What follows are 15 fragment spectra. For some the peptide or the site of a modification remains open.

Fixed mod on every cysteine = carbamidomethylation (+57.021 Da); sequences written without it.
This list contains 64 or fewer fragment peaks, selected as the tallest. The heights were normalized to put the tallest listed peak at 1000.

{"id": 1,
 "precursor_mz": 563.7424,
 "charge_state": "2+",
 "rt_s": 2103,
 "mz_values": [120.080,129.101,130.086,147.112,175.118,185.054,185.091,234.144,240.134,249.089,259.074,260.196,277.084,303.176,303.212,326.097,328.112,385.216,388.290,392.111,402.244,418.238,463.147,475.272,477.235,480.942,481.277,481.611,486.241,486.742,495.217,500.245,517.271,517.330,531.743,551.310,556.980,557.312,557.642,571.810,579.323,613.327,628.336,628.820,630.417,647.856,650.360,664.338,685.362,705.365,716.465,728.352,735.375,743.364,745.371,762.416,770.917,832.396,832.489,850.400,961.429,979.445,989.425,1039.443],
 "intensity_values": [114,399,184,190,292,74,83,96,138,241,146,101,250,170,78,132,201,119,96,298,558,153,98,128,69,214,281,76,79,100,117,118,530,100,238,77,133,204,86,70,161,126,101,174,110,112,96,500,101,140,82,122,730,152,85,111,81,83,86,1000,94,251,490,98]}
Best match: M[Oxidation]EDAFDVQR - almost certain
Molecular formula: C46H71N13O18S | Share of listed intensity explained: 51% | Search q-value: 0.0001 | Precursor neutral mass: 1125.470 Da | Residues whose order the peaks leave open: none
Peak labels: 175.118 = y1; 303.176 = y2; 402.244 = y3; 517.271 = y4; 664.338 = y5; 735.375 = y6; 850.400 = y7; 979.445 = y8; 277.084 = b2; 392.111 = b3; 463.147 = b4; 385.216 = y3-NH3; 500.245 = y4-NH3; 832.396 = y7-H2O; 961.429 = y8-H2O; 259.074 = b2-H2O; 328.112 = b3-CH4SO; 249.089 = a2; 531.743 = p-CH4SO²⁺; 120.080 = immonium F

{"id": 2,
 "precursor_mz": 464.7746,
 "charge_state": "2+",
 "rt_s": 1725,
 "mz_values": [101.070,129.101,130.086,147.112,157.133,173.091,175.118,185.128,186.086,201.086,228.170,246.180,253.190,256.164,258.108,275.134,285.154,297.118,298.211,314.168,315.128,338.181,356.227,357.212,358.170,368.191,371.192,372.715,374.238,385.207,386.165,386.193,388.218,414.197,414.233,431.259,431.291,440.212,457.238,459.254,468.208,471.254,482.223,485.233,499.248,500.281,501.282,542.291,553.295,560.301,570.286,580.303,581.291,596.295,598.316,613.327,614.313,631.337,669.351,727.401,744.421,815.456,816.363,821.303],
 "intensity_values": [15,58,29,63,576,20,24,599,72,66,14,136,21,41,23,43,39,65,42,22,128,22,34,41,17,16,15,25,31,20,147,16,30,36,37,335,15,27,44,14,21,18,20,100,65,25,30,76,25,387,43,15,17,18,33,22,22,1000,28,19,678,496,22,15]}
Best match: IAIAEGQVK - almost certain
Molecular formula: C41H73N11O13 | Share of listed intensity explained: 87% | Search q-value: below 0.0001 | Precursor neutral mass: 927.535 Da | Residues whose order the peaks leave open: none
Peak labels: 147.112 = y1; 246.180 = y2; 374.238 = y3; 431.259 = y4; 560.301 = y5; 631.337 = y6; 744.421 = y7; 372.715 = y7²⁺; 815.456 = y8; 185.128 = b2; 298.211 = b3; 129.101 = y1-H2O; 130.086 = y1-NH3; 228.170 = y2-H2O; 356.227 = y3-H2O; 357.212 = y3-NH3; 414.233 = y4-NH3; 542.291 = y5-H2O; 613.327 = y6-H2O; 614.313 = y6-NH3; 727.401 = y7-NH3; 157.133 = a2; 173.091 = int(AE-CO); 186.086 = int(GQ); 201.086 = int(AE); 256.164 = int(AIA); 258.108 = int(AEG); 285.154 = int(GQV); 297.118 = int(EGQ-H2O); 314.168 = int(IAE); 315.128 = int(EGQ); 371.192 = int(IAEG); 385.207 = int(AIAE); 386.165 = int(AEGQ); 414.197 = int(EGQV); 101.070 = immonium Q

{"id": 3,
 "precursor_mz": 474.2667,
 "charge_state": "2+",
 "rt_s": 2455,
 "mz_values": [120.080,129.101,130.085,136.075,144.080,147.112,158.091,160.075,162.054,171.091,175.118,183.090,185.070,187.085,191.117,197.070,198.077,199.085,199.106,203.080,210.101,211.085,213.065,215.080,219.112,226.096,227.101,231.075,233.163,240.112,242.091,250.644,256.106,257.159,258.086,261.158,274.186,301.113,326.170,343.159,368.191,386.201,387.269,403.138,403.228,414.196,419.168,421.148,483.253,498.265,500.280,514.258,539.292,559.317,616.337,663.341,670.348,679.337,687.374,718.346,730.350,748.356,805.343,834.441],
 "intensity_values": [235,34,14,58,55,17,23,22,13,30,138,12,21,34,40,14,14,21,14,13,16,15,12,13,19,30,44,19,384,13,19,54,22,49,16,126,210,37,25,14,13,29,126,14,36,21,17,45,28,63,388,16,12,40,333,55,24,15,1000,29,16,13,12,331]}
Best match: IFAGGDIVR - almost certain
Molecular formula: C43H70N12O12 | Share of listed intensity explained: 68% | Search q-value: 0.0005 | Precursor neutral mass: 946.519 Da | Residues whose order the peaks leave open: G5-D6
Peak labels: 175.118 = y1; 274.186 = y2; 387.269 = y3; 559.317 = y5; 616.337 = y6; 687.374 = y7; 834.441 = y8; 261.158 = b2; 158.091 = y1-NH3; 257.159 = y2-NH3; 670.348 = y7-NH3; 233.163 = a2; 191.117 = int(FA-CO); 219.112 = int(FA); 301.113 = int(AGGD); 343.159 = int(GGDI); 120.080 = immonium F

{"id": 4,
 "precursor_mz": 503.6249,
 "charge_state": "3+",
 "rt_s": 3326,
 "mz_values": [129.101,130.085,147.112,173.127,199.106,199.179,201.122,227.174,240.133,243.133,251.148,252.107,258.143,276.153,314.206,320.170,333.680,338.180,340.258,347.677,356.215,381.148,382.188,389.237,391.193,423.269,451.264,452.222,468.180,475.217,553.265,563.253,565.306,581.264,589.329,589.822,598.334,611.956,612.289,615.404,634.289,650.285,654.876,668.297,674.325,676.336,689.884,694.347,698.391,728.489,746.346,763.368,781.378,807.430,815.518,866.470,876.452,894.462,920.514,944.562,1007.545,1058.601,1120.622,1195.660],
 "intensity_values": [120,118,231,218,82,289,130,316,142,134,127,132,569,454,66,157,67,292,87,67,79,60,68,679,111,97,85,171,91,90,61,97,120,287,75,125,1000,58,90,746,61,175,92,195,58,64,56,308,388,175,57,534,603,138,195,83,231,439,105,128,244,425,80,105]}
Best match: ISLHNESILLLEK - almost certain
Molecular formula: C68H117N17O21 | Share of listed intensity explained: 86% | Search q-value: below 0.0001 | Precursor neutral mass: 1507.853 Da | Residues whose order the peaks leave open: none
Peak labels: 147.112 = y1; 276.153 = y2; 389.237 = y3; 615.404 = y5; 728.489 = y6; 815.518 = y7; 944.562 = y8; 1058.601 = y9; 1195.660 = y10; 598.334 = y10²⁺; 654.876 = y11²⁺; 698.391 = y12²⁺; 201.122 = b2; 314.206 = b3; 451.264 = b4; 565.306 = b5; 694.347 = b6; 347.677 = b6²⁺; 781.378 = b7; 391.193 = b7²⁺; 894.462 = b8; 1007.545 = b9; 1120.622 = b10; 129.101 = y1-H2O; 130.085 = y1-NH3; 258.143 = y2-H2O; 589.329 = y10-H2O²⁺; 589.822 = y10-NH3²⁺; 689.884 = y12-NH3²⁺; 676.336 = b6-H2O; 763.368 = b7-H2O; 382.188 = b7-H2O²⁺; 876.452 = b8-H2O; 173.127 = a2; 423.269 = a4; 866.470 = a8; 199.179 = int(IL-CO); 227.174 = int(IL); 243.133 = int(LE); 251.148 = int(LH); 252.107 = int(HN); 320.170 = int(SLH-H2O); 338.180 = int(SLH); 340.258 = int(ILL); 356.215 = int(LLE); 381.148 = int(HNE); 452.222 = int(SLHN); 468.180 = int(HNES)

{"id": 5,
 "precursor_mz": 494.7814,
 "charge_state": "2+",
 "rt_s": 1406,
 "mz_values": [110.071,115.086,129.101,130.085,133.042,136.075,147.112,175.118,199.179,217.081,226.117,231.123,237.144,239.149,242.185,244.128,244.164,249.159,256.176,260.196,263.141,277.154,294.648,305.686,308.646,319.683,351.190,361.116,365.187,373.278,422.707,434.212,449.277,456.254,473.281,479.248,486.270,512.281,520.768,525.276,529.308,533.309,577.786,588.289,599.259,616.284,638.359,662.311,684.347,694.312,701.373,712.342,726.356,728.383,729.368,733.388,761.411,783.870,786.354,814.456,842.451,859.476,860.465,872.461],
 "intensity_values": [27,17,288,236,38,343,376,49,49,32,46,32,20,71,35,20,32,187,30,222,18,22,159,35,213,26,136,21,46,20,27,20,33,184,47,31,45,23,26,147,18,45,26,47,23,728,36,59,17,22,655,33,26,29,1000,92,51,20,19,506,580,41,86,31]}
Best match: VRAECLLK - almost certain
Molecular formula: C42H77N13O12S | Share of listed intensity explained: 73% | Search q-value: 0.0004 | Precursor neutral mass: 987.548 Da | Residues whose order the peaks leave open: V1-R2, A3-E4
Peak labels: 147.112 = y1; 260.196 = y2; 373.278 = y3; 533.309 = y4; 733.388 = y6; 256.176 = b2; 456.254 = b4; 616.284 = b5; 308.646 = b5²⁺; 729.368 = b6; 365.187 = b6²⁺; 842.451 = b7; 129.101 = y1-H2O; 130.085 = y1-NH3; 242.185 = y2-H2O; 872.461 = y7-NH3; 239.149 = b2-NH3; 599.259 = b5-NH3; 712.342 = b6-NH3; 588.289 = a5; 701.373 = a6; 814.456 = a7; 486.270 = p-NH3²⁺; 361.116 = int(AEC); 133.042 = immonium C(cam)

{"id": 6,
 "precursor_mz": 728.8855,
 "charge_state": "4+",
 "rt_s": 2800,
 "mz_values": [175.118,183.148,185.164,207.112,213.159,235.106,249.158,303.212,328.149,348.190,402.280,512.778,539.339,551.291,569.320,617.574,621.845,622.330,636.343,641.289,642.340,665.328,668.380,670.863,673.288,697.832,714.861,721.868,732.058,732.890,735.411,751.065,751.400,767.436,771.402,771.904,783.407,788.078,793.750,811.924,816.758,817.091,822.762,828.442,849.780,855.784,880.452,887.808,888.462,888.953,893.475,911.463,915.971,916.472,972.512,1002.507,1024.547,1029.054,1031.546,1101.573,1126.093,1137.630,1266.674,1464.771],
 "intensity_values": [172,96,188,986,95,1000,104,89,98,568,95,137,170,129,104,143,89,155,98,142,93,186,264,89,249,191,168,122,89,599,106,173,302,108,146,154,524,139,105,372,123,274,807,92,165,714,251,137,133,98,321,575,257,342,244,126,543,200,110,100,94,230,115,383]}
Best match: AYIVSQGHLIAHGTPTEILQDEHVKR - almost certain
Molecular formula: C129H206N38O39 | Share of listed intensity explained: 73% | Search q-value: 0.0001 | Precursor neutral mass: 2911.513 Da | Residues whose order the peaks leave open: A1-Y2, G13-T14, P15-T16
Peak labels: 175.118 = y1; 303.212 = y2; 402.280 = y3; 539.339 = y4; 668.380 = y5; 783.407 = y6; 911.463 = y7; 1024.547 = y8; 512.778 = y8²⁺; 1137.630 = y9; 569.320 = y9²⁺; 1266.674 = y10; 1464.771 = y12; 732.890 = y12²⁺; 811.924 = y14²⁺; 880.452 = y15²⁺; 915.971 = y16²⁺; 972.512 = y17²⁺; 1029.054 = y18²⁺; 732.058 = y19³⁺; 1126.093 = y20²⁺; 751.065 = y20³⁺; 793.750 = y21³⁺; 822.762 = y22³⁺; 855.784 = y23³⁺; 893.475 = y24³⁺; 235.106 = b2; 348.190 = b3; 207.112 = a2; 185.164 = int(IV-CO); 213.159 = int(IV); 328.149 = int(PTE); 751.400 = y20³⁺+i; 916.472 = y16²⁺+i

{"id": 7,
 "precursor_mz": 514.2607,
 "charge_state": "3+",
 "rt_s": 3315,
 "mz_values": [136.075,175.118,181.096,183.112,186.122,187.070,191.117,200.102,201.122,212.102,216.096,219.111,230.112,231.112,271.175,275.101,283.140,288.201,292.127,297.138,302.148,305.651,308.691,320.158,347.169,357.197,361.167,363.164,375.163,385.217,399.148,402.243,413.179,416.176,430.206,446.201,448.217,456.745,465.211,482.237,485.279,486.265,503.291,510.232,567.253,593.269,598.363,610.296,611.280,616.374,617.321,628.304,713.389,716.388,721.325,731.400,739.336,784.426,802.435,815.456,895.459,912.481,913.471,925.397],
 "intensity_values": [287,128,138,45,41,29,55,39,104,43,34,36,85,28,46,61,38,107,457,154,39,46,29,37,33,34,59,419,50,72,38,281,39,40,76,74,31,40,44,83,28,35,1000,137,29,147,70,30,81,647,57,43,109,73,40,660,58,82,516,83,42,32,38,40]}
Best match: YQAFTQADLTNLR - almost certain
Molecular formula: C68H105N19O22 | Share of listed intensity explained: 82% | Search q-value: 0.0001 | Precursor neutral mass: 1539.760 Da | Residues whose order the peaks leave open: Y1-Q2
Peak labels: 175.118 = y1; 288.201 = y2; 402.243 = y3; 503.291 = y4; 616.374 = y5; 308.691 = y5²⁺; 731.400 = y6; 802.435 = y7; 292.127 = b2; 363.164 = b3; 510.232 = b4; 611.280 = b5; 739.336 = b6; 925.397 = b8; 271.175 = y2-NH3; 385.217 = y3-NH3; 485.279 = y4-H2O; 486.265 = y4-NH3; 598.363 = y5-H2O; 713.389 = y6-H2O; 357.197 = y6-H2O²⁺; 784.426 = y7-H2O; 912.481 = y8-H2O; 913.471 = y8-NH3; 456.745 = y8-H2O²⁺; 275.101 = b2-NH3; 593.269 = b5-H2O; 721.325 = b6-H2O; 482.237 = a4; 187.070 = int(AD); 191.117 = int(AF-CO); 200.102 = int(QA); 212.102 = int(TQ-H2O); 216.096 = int(TN); 219.111 = int(AF); 230.112 = int(TQ); 302.148 = int(AFT-H2O); 320.158 = int(AFT); 347.169 = int(QAF); 416.176 = int(TQAD); 448.217 = int(QAFT); 136.075 = immonium Y

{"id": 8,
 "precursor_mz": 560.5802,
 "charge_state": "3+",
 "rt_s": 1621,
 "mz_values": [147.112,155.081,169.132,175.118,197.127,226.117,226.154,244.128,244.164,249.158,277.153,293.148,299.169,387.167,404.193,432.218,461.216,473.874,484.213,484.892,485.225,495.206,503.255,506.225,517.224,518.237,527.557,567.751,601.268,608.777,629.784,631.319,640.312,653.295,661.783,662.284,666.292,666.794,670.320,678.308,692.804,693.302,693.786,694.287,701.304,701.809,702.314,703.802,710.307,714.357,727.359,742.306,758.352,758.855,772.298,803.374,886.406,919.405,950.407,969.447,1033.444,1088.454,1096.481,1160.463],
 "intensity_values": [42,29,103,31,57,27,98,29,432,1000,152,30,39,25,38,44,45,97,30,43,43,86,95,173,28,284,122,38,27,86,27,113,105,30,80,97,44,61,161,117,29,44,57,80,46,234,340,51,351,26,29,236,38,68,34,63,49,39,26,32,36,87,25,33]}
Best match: VPPGMTM[Oxidation]M[Oxidation]YHAQER - about even; alternatively VPPGM[Oxidation]TMM[Oxidation]YHAQER - less likely
Precursor neutral mass: 1678.719 Da
Peak labels for the first candidate: 175.118 = y1; 432.218 = y3; 503.255 = y4; 640.312 = y5; 803.374 = y6; 950.407 = y7; 693.786 = y11²⁺; 742.306 = y12²⁺; 495.206 = y12³⁺; 527.557 = y13³⁺; 197.127 = b2; 886.406 = y7-CH4SO; 1033.444 = y8-CH4SO; 661.783 = y11-CH4SO²⁺; 710.307 = y12-CH4SO²⁺; 169.132 = a2; 662.284 = y11-CH4SO²⁺+i; 694.287 = y11²⁺+i

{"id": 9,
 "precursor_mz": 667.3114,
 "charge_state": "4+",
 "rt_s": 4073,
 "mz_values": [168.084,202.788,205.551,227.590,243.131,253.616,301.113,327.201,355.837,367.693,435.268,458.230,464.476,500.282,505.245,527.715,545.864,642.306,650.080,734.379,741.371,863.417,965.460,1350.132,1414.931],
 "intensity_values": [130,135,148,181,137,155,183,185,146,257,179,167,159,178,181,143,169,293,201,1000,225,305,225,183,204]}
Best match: LEDGQVVVQVVM[Oxidation]NNDM[Oxidation]EPDSIFR - highly likely
Molecular formula: C112H180N30O41S2 | Share of listed intensity explained: 51% | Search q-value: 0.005 | Precursor neutral mass: 2665.216 Da | Residues whose order the peaks leave open: L1-E2, D3-V6, V8-M16, P18-S20, I21-R23
Peak labels: 435.268 = y3; 734.379 = y6; 367.693 = y6²⁺; 863.417 = y7; 243.131 = b2; 642.306 = b6; 741.371 = b7; 301.113 = int(DGQ); 327.201 = int(QVV)

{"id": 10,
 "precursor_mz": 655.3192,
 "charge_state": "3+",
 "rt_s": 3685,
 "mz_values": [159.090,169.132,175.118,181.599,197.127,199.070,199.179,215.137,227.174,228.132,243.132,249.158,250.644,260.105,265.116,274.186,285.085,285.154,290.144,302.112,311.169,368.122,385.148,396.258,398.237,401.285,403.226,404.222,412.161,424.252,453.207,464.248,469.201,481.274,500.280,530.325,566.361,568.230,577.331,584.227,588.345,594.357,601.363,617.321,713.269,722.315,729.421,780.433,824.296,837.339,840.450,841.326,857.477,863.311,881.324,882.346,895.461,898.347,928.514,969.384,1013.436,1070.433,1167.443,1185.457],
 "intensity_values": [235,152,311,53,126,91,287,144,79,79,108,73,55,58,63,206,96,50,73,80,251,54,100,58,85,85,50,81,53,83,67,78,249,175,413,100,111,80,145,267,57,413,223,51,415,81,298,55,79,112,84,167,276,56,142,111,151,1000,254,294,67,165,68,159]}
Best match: VCSFLDDAQAQQAELIR - almost certain
Molecular formula: C83H134N24O29S | Share of listed intensity explained: 19% | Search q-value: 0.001 | Precursor neutral mass: 1962.936 Da | Residues whose order the peaks leave open: V1-C2, S3-D6, A8-Q9
Peak labels: 175.118 = y1; 401.285 = y3; 530.325 = y4; 601.363 = y5; 729.421 = y6; 857.477 = y7; 928.514 = y8; 260.105 = b2; 722.315 = b6; 837.339 = b7; 840.450 = y7-NH3

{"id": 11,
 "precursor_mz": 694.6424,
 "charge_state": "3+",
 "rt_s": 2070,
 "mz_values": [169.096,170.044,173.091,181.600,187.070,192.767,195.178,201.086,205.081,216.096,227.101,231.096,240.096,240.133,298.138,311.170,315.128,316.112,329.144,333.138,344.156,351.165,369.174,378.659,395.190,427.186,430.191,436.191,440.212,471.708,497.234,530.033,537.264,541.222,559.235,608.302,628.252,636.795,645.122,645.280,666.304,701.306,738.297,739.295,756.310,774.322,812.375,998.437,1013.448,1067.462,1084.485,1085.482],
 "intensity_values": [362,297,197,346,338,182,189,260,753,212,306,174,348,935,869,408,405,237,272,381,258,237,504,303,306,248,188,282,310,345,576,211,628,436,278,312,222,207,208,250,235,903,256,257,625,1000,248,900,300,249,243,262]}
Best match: EATEQSQPAAAPEAPAAEQGE - highly likely
Molecular formula: C85H132N24O37 | Share of listed intensity explained: 73% | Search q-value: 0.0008 | Precursor neutral mass: 2080.905 Da | Residues whose order the peaks leave open: E1-A2, T3-Q5, S6-Q7, P8-A10, P12-A14, P15-E18, G20-E21
Peak labels: 205.081 = y2; 333.138 = y3; 701.306 = y7; 998.437 = y10; 201.086 = b2; 559.235 = b5; 774.322 = b7; 1013.448 = b10; 1084.485 = b11; 187.070 = y2-H2O; 315.128 = y3-H2O; 316.112 = y3-NH3; 541.222 = b5-H2O; 628.252 = b6-H2O; 756.310 = b7-H2O; 1067.462 = b11-NH3; 173.091 = a2; 169.096 = int(PA); 216.096 = int(QS); 227.101 = int(PE); 231.096 = int(TE); 240.133 = int(PAA); 298.138 = int(APE); 311.170 = int(PAAA); 329.144 = int(AEQ); 344.156 = int(QSQ); 369.174 = int(AAPE); 395.190 = int(PEAP); 430.191 = int(ATEQ); 497.234 = int(PAAEQ); 537.264 = int(PAAAPE); 1085.482 = b11+i

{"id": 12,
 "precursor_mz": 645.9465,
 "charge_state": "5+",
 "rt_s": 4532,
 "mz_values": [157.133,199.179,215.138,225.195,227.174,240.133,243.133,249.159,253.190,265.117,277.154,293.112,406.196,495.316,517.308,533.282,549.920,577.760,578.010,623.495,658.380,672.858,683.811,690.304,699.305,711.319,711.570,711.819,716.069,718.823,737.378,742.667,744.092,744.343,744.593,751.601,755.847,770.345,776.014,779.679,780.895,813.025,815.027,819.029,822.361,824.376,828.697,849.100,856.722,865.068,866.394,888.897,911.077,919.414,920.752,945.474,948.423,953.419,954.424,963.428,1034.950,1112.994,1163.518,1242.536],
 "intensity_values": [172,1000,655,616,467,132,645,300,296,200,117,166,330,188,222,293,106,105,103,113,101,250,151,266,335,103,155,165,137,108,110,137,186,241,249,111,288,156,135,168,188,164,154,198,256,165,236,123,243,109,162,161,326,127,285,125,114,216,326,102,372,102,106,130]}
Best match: AILAAAGIAEDVKISELSEGQIDTLRDEVAK - about even
Precursor neutral mass: 3224.696 Da
Peak labels: 672.858 = y12²⁺; 737.378 = y13²⁺; 780.895 = y14²⁺; 945.474 = y17²⁺; 849.100 = y23³⁺; 157.133 = a2

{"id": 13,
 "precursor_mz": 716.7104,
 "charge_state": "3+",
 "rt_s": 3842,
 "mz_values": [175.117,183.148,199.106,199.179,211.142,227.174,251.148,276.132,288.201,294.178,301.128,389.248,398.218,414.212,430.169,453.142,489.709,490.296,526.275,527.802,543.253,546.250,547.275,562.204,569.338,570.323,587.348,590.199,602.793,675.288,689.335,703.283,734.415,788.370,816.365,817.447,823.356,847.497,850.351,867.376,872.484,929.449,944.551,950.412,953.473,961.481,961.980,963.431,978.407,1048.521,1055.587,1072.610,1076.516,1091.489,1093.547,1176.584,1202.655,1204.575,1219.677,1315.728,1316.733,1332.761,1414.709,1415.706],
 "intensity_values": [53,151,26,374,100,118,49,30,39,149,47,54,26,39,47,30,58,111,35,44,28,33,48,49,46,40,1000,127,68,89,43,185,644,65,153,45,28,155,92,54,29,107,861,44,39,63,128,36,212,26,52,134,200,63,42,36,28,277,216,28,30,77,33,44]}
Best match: LLCEYHLFQPLFPTITR - almost certain
Molecular formula: C102H154N24O25S | Share of listed intensity explained: 83% | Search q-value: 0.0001 | Precursor neutral mass: 2147.109 Da | Residues whose order the peaks leave open: C3-H6, I15-T16
Peak labels: 175.117 = y1; 389.248 = y3; 490.296 = y4; 587.348 = y5; 294.178 = y5²⁺; 734.415 = y6; 847.497 = y7; 944.551 = y8; 1072.610 = y9; 1219.677 = y10; 1332.761 = y11; 961.481 = y15²⁺; 227.174 = b2; 816.365 = b6; 929.449 = b7; 1076.516 = b8; 1204.575 = b9; 602.793 = b9²⁺; 1414.709 = b11; 569.338 = y5-H2O; 570.323 = y5-NH3; 1055.587 = y9-NH3; 527.802 = y9-H2O²⁺; 1202.655 = y10-NH3; 1315.728 = y11-NH3; 199.179 = a2; 788.370 = a6; 1048.521 = a8; 1176.584 = a9; 183.148 = int(PL-CO); 199.106 = int(PT); 211.142 = int(PL); 251.148 = int(HL); 276.132 = int(FQ); 301.128 = int(YH); 398.218 = int(HLF); 414.212 = int(YHL); 430.169 = int(EYH); 453.142 = int(CEY); 526.275 = int(HLFQ); 543.253 = int(EYHL); 590.199 = int(CEYH); 961.980 = y15²⁺+i; 1316.733 = y11-NH3+i; 1415.706 = b11+i

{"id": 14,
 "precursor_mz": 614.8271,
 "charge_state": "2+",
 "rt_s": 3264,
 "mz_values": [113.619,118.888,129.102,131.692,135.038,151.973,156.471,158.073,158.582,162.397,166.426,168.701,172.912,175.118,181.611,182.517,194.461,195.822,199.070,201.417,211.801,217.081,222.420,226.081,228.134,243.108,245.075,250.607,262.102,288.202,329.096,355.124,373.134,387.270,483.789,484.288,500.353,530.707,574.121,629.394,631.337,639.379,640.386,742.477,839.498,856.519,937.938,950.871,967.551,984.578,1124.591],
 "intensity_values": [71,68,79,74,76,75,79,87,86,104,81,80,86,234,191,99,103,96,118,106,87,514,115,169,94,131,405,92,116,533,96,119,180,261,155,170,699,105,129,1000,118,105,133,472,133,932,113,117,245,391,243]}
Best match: DEQNLELVLR - almost certain
Molecular formula: C52H89N15O19 | Share of listed intensity explained: 66% | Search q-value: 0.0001 | Precursor neutral mass: 1227.640 Da | Residues whose order the peaks leave open: D1-E2
Peak labels: 175.118 = y1; 288.202 = y2; 387.270 = y3; 500.353 = y4; 629.394 = y5; 742.477 = y6; 856.519 = y7; 984.578 = y8; 245.075 = b2; 373.134 = b3; 839.498 = y7-NH3; 967.551 = y8-NH3; 483.789 = y8-H2O²⁺; 355.124 = b3-H2O; 217.081 = a2; 228.134 = int(NL); 243.108 = int(QN); 484.288 = y8-H2O²⁺+i

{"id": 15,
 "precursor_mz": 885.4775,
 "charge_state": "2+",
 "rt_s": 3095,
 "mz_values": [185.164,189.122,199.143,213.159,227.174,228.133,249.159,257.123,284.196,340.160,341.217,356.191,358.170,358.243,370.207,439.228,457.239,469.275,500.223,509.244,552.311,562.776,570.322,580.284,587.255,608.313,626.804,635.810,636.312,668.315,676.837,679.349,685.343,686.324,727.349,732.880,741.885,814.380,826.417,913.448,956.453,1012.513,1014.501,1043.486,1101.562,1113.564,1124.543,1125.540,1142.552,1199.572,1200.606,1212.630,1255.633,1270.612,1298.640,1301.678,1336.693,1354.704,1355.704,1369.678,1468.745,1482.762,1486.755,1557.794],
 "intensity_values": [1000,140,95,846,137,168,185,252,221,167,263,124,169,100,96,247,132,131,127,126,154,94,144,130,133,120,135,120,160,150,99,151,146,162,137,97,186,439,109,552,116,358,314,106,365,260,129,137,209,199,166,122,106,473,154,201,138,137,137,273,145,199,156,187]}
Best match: IVAGQTVSFAGHSVQVVA - almost certain
Molecular formula: C79H128N22O24 | Share of listed intensity explained: 44% | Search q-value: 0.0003 | Precursor neutral mass: 1768.940 Da | Residues whose order the peaks leave open: I1-V2, S8-S13, V17-A18
Peak labels: 189.122 = y2; 1101.562 = y11; 1301.678 = y13; 1486.755 = y15; 1557.794 = y16; 213.159 = b2; 284.196 = b3; 341.217 = b4; 469.275 = b5; 570.322 = b6; 1255.633 = b13; 1354.704 = b14; 1482.762 = b15; 741.885 = b15²⁺; 1468.745 = y15-H2O; 552.311 = b6-H2O; 1336.693 = b14-H2O; 732.880 = b15-H2O²⁺; 185.164 = a2; 228.133 = int(VAG); 257.123 = int(AGQ); 356.191 = int(VAGQ); 358.170 = int(AGQT); 1355.704 = b14+i

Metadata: Cleavage enzyme: trypsin. Recorded with HCD fragmentation (instrument: Orbitrap Fusion Lumos).